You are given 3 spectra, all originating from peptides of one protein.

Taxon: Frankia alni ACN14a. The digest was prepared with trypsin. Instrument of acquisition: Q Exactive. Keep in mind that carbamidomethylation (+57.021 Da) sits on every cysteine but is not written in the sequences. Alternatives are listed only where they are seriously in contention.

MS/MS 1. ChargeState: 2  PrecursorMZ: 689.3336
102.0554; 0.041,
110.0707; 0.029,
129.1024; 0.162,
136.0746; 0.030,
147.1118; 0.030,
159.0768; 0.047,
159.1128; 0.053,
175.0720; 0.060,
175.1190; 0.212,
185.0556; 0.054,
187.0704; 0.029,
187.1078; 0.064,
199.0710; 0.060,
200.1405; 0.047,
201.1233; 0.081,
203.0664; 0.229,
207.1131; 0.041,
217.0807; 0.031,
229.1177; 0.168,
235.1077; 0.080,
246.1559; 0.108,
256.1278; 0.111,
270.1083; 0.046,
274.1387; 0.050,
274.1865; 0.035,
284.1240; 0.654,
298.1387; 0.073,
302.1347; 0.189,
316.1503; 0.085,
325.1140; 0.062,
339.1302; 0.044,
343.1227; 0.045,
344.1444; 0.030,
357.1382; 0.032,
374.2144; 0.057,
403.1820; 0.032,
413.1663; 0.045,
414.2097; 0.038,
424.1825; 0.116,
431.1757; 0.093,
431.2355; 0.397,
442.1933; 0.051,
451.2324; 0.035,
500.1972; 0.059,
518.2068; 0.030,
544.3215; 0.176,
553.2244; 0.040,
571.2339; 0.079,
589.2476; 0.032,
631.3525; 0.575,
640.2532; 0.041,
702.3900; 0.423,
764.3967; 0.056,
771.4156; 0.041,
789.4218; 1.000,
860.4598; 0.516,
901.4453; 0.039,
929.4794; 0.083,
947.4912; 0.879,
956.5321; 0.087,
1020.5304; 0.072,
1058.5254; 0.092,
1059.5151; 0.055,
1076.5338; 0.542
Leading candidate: DSVESASASIGQAR
How sure: 0.99
Marked peaks: 102.06 = immonium E, 159.08 = int. SA, 159.11 = int. SV-CO, 175.07 = a2, 175.12 = y1, 185.06 = b2-H2O, 187.11 = int. SV, 199.07 = int. ES-H2O, 201.12 = int. SI, 203.07 = b2, 217.08 = int. ES, 229.12 = int. VE, 246.16 = y2, 274.14 = a3, 284.12 = b3-H2O, 298.14 = int. SVE-H2O, 302.13 = b3, 316.15 = int. SVE, 374.21 = y3, 403.18 = a4, 413.17 = b4-H2O, 414.21 = y4-NH3, 431.18 = b4, 431.24 = y4, 500.20 = b5-H2O, 518.21 = b5, 544.32 = y5, 571.23 = b6-H2O, 589.25 = b6, 631.35 = y6, 702.39 = y7, 771.42 = y8-H2O, 789.42 = y8, 860.46 = y9, 929.48 = y10-H2O, 947.49 = y10, 1058.53 = y11-H2O, 1059.52 = y11-NH3, 1076.53 = y11

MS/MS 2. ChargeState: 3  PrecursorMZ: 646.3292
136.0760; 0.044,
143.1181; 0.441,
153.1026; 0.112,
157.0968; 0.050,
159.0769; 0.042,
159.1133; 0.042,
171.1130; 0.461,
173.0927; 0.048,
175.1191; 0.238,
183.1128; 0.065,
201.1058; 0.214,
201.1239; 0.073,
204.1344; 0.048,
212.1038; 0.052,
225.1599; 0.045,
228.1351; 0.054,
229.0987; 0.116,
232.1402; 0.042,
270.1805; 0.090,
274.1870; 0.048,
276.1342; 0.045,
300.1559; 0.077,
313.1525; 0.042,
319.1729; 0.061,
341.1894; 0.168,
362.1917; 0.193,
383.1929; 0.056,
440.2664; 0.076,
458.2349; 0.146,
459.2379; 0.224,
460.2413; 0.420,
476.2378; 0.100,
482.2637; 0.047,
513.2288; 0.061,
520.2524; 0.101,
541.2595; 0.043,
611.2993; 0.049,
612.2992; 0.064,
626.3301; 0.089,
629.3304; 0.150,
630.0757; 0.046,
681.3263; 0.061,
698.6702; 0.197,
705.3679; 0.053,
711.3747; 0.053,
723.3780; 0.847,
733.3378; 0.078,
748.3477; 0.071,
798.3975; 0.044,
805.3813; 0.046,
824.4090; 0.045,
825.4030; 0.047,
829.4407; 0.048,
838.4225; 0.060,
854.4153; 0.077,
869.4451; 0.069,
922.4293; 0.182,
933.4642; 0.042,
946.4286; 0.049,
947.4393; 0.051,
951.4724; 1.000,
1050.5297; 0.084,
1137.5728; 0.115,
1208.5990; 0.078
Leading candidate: AVVTEGTAASVPMPGEVHGK
How sure: 0.99
Marked peaks: 143.12 = a2, 153.10 = b2-H2O, 159.08 = int. GT, 171.11 = b2, 173.09 = int. TA, 183.11 = int. VT-H2O, 201.11 = int. PM-CO, 201.12 = int. VT, 204.13 = y2, 229.10 = int. PM, 270.18 = b3, 341.19 = y3, 362.19 = y7^2, 383.19 = int. PGEV, 440.27 = y4, 476.24 = y9^2, 482.26 = b5-H2O, 520.25 = int. PGEVH, 626.33 = y6, 705.37 = y7-H2O, 711.37 = b8-H2O, 723.38 = y7, 825.40 = y17-H2O^2, 854.42 = y8, 869.45 = b10-H2O, 933.46 = y19^2, 951.47 = y9, 1050.53 = y10, 1137.57 = y11, 1208.60 = y12

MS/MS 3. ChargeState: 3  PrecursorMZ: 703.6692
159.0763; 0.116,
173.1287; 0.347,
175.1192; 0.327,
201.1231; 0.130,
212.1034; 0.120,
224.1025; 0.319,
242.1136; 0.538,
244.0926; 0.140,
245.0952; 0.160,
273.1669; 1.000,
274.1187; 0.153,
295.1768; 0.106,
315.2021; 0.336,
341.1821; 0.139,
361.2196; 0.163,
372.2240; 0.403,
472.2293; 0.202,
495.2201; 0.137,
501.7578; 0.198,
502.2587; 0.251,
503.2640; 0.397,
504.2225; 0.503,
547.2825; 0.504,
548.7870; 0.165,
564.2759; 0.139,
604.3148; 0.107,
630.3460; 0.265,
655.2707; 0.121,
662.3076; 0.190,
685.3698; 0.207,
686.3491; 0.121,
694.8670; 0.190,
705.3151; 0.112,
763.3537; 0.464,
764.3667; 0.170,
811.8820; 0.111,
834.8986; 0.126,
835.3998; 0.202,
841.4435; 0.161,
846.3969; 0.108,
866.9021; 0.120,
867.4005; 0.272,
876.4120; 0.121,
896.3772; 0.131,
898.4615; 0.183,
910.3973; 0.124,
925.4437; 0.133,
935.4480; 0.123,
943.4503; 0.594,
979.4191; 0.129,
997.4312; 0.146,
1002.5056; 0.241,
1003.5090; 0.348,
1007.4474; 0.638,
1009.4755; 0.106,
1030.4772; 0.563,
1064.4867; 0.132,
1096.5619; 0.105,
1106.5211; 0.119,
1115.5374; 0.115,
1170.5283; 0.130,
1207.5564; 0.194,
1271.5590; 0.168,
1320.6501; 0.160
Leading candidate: GTTVQTLHTYPM[+15.9949]TDGESVR
How sure: 0.99
Marked peaks: 159.08 = b2, 175.12 = y1, 242.11 = b3-H2O, 341.18 = b4-H2O, 361.22 = y3, 472.23 = y9-CH4SO^2, 495.22 = y9-H2O^2, 504.22 = y9^2, 547.28 = y5, 662.31 = y6, 763.35 = y7, 811.88 = y14^2, 846.40 = y8-CH4SO, 866.90 = y15-H2O^2, 867.40 = y15-NH3^2, 910.40 = y8, 925.44 = y16^2, 943.45 = y9-CH4SO, 1007.45 = y9, 1170.53 = y10, 1207.56 = y11-CH4SO, 1271.56 = y11

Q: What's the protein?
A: Penicillin-binding protein transpeptidase domain-containing protein (FRAAL5852, Q0RDI5).

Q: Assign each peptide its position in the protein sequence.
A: GTTVQTLHTYPMTDGESVR (261-279), DSVESASASIGQAR (437-450), AVVTEGTAASVPMPGEVHGK (499-518).

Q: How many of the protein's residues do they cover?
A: Of the 583 residues in the protein, the peptides cover 53, or 9%.